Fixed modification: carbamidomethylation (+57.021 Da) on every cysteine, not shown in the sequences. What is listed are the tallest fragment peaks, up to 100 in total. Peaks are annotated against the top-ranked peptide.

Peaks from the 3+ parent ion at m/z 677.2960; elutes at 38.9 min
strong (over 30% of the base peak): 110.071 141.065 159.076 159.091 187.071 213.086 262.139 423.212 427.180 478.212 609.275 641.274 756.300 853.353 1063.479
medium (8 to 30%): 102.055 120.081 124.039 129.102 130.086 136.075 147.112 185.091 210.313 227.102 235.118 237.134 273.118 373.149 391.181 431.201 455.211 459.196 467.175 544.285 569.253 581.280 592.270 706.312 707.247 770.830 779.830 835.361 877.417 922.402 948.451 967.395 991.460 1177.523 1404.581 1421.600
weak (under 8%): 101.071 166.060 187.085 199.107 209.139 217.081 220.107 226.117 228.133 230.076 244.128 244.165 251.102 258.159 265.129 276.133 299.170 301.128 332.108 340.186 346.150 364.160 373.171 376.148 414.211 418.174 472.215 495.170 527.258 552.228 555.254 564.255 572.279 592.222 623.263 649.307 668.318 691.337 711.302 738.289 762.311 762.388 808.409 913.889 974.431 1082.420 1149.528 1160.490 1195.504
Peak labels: 147.112: y1 | 262.139: y2 | 391.181: y3 | 478.212: y4 | 641.274: y5 | 756.300: y6 | 853.353: y7 | 427.180: y7^2 | 967.395: y8 | 1082.420: y9 | 1195.504: y10 | 1421.600: y12 | 711.302: y12^2 | 779.830: y13^2 | 922.402: y15^2 | 187.071: b2 | 373.149: b3 | 472.215: b4 | 609.275: b5 | 835.361: b7 | 948.451: b8 | 1063.479: b9 | 1177.523: b10 | 129.102: y1-H2O | 130.086: y1-NH3 | 244.128: y2-H2O | 373.171: y3-H2O | 623.263: y5-H2O | 738.289: y6-H2O | 418.174: y7-H2O^2 | 1404.581: y12-NH3 | 770.830: y13-H2O^2 | 913.889: y15-NH3^2 | 1160.490: b10-NH3 | 159.076: a2 | 581.280: a5 | 1149.528: a10 | 185.091: internal PD-CO | 199.107: internal PE-CO | 209.139: internal VH-CO | 213.086: internal PD | 217.081: internal SE | 227.102: internal PE | 230.076: internal DN | 235.118: internal HP | 237.134: internal VH | 251.102: internal YS | 332.108: internal SED | 340.186: internal PEI | 346.150: internal HPE-H2O | 364.160: internal HPE | 376.148: internal PDY | 423.212: internal WVH | 455.211: internal PEID | 495.170: internal DYSE | 569.253: internal PEIDN | 592.222: internal PDYSE | 707.247: internal PDYSED | 102.055: E immonium | 110.071: H immonium | 136.075: Y immonium | 159.091: W immonium
Proposed peptide: GEWVHPEIDNPDYSEDK [99%]
Modified residues: none; Formula: C89H124N22O33; Calculated mass: 2028.8701 Da; Error: -1.9 ppm; Matched intensity: 79%; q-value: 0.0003; Measured neutral mass: 2028.866 Da

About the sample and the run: Species sampled: Actinia fragacea. Conditions of this sample: extract: SDT buffer protein extract, trypsin digest. Protein digestion was performed with trypsin. What were the spectra measured on? Q Exactive HF.